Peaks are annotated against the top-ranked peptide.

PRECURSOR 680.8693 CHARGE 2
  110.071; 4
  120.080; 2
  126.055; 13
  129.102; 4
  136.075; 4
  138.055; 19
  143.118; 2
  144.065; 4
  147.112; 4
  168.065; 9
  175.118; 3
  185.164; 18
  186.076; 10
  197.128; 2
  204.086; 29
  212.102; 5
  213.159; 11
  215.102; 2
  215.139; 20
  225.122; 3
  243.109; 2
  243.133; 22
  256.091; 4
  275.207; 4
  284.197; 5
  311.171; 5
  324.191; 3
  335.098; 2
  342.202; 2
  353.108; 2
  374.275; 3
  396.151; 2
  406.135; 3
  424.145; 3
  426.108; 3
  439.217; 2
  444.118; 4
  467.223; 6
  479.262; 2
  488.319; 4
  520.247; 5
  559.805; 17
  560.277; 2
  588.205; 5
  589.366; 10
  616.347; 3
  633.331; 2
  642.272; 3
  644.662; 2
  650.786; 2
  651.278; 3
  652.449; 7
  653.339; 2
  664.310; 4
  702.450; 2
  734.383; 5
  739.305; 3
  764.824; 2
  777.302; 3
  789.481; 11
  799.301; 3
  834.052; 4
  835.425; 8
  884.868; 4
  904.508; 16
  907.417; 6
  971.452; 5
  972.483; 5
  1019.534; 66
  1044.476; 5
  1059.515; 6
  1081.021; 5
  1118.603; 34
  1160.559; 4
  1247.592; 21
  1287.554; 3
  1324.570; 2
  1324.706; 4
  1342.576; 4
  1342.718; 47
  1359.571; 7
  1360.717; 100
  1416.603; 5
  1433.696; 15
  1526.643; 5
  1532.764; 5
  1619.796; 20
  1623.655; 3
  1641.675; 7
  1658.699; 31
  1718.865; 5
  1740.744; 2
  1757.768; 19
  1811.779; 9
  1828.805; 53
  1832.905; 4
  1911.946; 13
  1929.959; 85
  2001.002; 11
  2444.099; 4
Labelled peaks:
  129.10 y1-H2O+
  147.11 y1+
  215.14 a2+
  225.12 b2-H2O+
  243.13 b2+
  275.21 y2+
  324.19 b3-H2O+
  342.20 b3+
  374.28 y3+
  439.22 b4-H2O+
  488.32 y4+
  559.81 y10++
  589.37 y5+
  616.35 y11++
  702.45 y6+
  789.48 y7+
  904.51 y8+
  1019.53 y9+
  1118.60 y10+
Possible peptides:
* ELVDDSITNVKK (near certain, 99%)
Modified residues: none | Calculated monoisotopic mass: 1359.7246 Da | Explained intensity: 23% | Species: Mus musculus | Neutral mass: 1359.724 Da | Residues whose order the peaks leave open: none

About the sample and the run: organism=Mus musculus. Sample details: material: CD4+ effector T cells; extract: Strep-Tactin affinity purification of PD-1 complexes. The digest was prepared with trypsin. Instrument = Orbitrap Fusion Lumos. Peaks come from MaxQuant's processed lists, in which most multiply charged fragments are given as 1+.